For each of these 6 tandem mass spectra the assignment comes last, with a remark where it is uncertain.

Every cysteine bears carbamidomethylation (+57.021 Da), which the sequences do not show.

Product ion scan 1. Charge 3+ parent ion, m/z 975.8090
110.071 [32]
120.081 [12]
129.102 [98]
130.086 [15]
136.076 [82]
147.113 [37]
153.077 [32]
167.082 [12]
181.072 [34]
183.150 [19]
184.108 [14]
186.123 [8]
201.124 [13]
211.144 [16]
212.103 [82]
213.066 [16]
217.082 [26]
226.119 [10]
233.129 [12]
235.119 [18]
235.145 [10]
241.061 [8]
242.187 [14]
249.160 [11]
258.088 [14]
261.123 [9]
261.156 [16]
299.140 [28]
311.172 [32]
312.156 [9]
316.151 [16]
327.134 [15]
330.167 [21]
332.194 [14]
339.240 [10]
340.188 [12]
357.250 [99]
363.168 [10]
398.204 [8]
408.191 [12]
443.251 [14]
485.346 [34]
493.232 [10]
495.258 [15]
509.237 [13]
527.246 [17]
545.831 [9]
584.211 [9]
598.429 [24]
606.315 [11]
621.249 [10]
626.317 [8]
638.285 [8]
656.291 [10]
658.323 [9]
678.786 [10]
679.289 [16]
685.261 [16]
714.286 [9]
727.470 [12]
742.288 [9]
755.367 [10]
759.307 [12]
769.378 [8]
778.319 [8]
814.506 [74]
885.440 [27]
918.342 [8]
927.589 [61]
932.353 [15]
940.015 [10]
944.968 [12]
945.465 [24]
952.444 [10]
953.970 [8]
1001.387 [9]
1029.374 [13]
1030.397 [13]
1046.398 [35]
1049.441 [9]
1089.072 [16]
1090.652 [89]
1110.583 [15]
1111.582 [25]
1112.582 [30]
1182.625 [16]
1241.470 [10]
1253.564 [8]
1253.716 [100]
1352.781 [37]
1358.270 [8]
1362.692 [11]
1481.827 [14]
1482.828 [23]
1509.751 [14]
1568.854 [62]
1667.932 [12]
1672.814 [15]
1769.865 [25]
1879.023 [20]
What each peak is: no assignments
Likeliest peptide: unidentified

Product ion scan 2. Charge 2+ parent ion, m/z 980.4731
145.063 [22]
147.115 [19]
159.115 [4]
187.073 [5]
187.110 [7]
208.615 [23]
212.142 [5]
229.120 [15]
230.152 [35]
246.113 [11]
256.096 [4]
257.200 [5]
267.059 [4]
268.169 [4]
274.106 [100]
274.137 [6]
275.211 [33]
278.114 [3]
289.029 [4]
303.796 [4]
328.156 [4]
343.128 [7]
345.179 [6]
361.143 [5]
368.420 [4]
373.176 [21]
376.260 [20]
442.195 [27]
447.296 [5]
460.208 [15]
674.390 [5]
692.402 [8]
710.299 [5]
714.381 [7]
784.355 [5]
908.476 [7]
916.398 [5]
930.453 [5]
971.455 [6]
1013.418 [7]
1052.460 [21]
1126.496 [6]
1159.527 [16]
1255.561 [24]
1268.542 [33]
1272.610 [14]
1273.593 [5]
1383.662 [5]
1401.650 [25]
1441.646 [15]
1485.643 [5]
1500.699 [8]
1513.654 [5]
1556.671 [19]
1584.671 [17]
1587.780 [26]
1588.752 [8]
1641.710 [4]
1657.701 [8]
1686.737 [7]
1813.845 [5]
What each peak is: no assignments
Likeliest peptide: no reliable match

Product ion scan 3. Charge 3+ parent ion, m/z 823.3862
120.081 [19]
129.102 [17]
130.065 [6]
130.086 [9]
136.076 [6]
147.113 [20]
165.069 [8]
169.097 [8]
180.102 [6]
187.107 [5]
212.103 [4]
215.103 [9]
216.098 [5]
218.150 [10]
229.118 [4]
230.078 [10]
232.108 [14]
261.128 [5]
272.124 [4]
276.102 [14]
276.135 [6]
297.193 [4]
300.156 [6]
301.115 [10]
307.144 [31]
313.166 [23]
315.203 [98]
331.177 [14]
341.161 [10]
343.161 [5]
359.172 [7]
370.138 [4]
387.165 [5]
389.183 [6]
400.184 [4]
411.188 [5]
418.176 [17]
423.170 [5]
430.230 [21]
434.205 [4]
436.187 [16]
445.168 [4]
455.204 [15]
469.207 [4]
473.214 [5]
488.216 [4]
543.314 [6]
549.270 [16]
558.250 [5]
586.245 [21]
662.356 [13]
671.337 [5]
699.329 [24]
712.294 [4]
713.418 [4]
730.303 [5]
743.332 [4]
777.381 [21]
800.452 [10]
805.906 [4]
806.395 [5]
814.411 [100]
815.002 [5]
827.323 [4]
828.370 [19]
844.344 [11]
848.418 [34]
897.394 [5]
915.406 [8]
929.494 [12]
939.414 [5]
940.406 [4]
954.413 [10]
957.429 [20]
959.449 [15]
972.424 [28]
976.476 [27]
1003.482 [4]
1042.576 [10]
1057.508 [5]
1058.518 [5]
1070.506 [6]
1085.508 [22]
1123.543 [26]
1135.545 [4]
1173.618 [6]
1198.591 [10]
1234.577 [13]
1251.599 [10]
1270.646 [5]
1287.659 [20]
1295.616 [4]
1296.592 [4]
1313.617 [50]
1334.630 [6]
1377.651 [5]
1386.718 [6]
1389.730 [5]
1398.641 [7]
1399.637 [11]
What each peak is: 147.11 (y1+ +K); 307.14 (y2+ +C); 436.19 (y3+ +E); 549.27 (y4+ +L); 662.36 (y5+ +L); 777.38 (y6+ +D); 848.42 (y7+ +A); 976.48 (y8+ +Q); 1123.54 (y9+ +F); 1251.60 (y10+ +Q); 1398.64 (y11+ +M(+15.99)); 215.10 (b2+ +VD); 272.12 (b3+ +G); 400.18 (b5+ +GA); 730.30 (b8+ +SQN(+0.98)); 844.34 (b9+ +N); 957.43 (b10+ +L); 1070.51 (b11+ +L); 129.10 (y1-H2O+); 130.09 (y1-NH3+); 418.18 (y3-H2O+); 959.45 (y8-NH3+); 1234.58 (y10-NH3+); 1334.63 (y11-CH4SO+); 469.21 (b6-H2O+); 712.29 (b8-H2O+); 827.32 (b9-NH3+); 939.41 (b10-H2O+); 940.41 (b10-NH3+); 187.11 (a2+); 216.10 (int(GAS)); 230.08 (int(DGG)); 300.16 (int(ADL)); 301.12 (int(DGGA)); 343.16 (int(N(+0.98)NL)); 389.18 (int(LM(+15.99)Q)); 423.17 (int(M(+15.99)QF)); 445.17 (int(SQN(+0.98)N)); 120.08 (imm. F); 1399.64 (y11+ 13C)
Likeliest peptide: VDGGASQN(+0.98)NLLM(+15.99)QFQADLLECK (confidence 0.65); VDGGASQ(+0.98)NNLLM(+15.99)QFQADLLECK (confidence 0.20); VDGGASQNN(+0.98)LLM(+15.99)QFQADLLECK (confidence 0.10)
The fragments leave the site open.

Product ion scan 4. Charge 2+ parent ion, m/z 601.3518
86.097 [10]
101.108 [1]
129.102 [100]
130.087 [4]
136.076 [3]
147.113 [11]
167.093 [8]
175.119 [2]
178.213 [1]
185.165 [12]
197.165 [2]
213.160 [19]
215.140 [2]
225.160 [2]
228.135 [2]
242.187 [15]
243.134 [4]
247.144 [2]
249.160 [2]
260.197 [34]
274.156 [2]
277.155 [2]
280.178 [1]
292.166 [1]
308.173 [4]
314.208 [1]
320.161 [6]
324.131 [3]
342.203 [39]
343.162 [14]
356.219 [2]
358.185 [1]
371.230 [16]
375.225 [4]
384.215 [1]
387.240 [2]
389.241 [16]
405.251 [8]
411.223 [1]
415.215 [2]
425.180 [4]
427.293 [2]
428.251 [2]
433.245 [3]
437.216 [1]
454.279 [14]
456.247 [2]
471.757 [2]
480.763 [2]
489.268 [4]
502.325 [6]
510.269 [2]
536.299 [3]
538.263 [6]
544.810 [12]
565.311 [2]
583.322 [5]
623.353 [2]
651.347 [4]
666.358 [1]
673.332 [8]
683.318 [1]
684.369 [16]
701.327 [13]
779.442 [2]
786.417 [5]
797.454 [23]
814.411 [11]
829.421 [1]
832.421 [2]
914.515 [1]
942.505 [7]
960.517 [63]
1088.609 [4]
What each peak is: no assignments
Likeliest peptide: unassigned

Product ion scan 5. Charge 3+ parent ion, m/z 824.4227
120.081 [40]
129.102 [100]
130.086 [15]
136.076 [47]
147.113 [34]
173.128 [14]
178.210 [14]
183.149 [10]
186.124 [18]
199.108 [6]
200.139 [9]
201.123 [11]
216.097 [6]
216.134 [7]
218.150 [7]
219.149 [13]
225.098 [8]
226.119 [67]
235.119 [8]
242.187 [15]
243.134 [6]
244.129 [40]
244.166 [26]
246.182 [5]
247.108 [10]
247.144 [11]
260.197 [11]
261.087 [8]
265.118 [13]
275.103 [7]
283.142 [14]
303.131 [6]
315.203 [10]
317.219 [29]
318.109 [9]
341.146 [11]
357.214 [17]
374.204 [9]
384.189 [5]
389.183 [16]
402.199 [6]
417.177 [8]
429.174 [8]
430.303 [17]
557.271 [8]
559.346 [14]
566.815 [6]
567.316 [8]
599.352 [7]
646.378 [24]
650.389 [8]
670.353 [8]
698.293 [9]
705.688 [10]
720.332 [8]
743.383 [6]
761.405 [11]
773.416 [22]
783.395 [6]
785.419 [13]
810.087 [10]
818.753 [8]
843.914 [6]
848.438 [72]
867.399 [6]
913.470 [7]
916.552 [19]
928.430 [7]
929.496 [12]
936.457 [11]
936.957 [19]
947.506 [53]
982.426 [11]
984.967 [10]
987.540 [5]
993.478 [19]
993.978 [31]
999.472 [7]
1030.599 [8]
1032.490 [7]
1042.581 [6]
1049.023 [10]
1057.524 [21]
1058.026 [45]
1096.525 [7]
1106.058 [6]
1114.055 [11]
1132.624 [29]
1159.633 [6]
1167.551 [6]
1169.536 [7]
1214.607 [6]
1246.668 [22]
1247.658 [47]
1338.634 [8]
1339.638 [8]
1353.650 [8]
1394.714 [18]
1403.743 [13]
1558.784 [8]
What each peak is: no assignments
Likeliest peptide: unknown

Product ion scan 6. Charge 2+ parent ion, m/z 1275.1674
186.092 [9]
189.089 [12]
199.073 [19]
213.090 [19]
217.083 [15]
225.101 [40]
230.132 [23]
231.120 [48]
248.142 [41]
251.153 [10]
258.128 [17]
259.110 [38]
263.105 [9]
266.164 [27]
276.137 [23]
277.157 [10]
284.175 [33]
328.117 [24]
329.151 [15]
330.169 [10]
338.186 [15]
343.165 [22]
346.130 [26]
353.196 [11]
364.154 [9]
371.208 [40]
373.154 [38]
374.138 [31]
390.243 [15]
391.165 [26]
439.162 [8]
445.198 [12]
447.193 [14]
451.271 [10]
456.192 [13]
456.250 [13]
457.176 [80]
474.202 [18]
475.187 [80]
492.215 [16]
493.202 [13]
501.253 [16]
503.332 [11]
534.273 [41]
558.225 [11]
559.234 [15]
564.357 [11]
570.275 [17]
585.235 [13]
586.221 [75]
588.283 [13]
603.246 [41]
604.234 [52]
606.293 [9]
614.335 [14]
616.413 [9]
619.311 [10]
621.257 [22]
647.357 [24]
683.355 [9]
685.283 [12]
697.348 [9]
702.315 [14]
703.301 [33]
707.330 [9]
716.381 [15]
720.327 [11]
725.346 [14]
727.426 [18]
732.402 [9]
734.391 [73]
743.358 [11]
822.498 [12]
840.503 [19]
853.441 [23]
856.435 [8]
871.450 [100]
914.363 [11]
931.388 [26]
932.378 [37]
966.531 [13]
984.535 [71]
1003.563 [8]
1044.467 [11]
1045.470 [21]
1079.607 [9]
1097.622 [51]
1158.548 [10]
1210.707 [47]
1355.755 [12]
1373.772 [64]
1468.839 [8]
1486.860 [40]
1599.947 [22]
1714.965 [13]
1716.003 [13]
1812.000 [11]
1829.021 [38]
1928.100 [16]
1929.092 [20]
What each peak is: 284.18 (y2+ +HK); 371.21 (y3+ +S); 534.27 (y4+ +Y); 647.36 (y5+ +L); 734.39 (y6+ +S); 871.45 (y7+ +H); 984.54 (y8+ +I); 1097.62 (y9+ +I); 1210.71 (y10+ +L); 1373.77 (y11+ +Y); 1486.86 (y12+ +L); 1599.95 (y13+ +L); 1714.97 (y14+ +D); 1829.02 (y15+ +N); 1928.10 (y16+ +V); 276.14 (b2+ +QF); 391.17 (b3+ +D); 492.22 (b4+ +T); 621.26 (b5+ +E); 720.33 (b6+ +V); 266.16 (y2-H2O+); 353.20 (y3-H2O+); 716.38 (y6-H2O+); 853.44 (y7-H2O+); 966.53 (y8-H2O+); 1355.76 (y11-H2O+); 1468.84 (y12-H2O+); 1812.00 (y15-NH3+); 258.13 (b2-H2O+); 259.11 (b2-NH3+); 373.15 (b3-H2O+); 374.14 (b3-NH3+); 474.20 (b4-H2O+); 475.19 (b4-NH3+); 603.25 (b5-H2O+); 604.23 (b5-NH3+); 702.32 (b6-H2O+); 703.30 (b6-NH3+); 931.39 (b8-H2O+); 932.38 (b8-NH3+); 1044.47 (b9-H2O+); 1158.55 (b10-NH3+); 248.14 (a2+); 189.09 (int(DT-CO)); 199.07 (int(DT-H2O)); 217.08 (int(DT)); 225.10 (int(HS)); 251.15 (int(IH)); 263.11 (int(FD)); 277.16 (int(LY)); 328.12 (int(DTE-H2O)); 329.15 (int(VND)); 330.17 (int(TEV)); 338.19 (int(IHS)); 343.17 (int(EVN)); 346.13 (int(DTE)); 364.15 (int(FDT)); 390.24 (int(LLY)); 445.20 (int(DTEV)); 451.27 (int(IIHS)); 456.25 (int(NDLL)); 493.20 (int(FDTE)); 501.25 (int(HSLY)); 503.33 (int(LLYL)); 1045.47 (b9-H2O+ 13C); 1929.09 (y16+ 13C)
Likeliest peptide: QFDTEVNDLLYLIIHSLYSHK with an M+1 precursor (confidence 0.90)
Molecular formula: C118H178N28O35

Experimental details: The origin of the sample is Borreliella burgdorferi.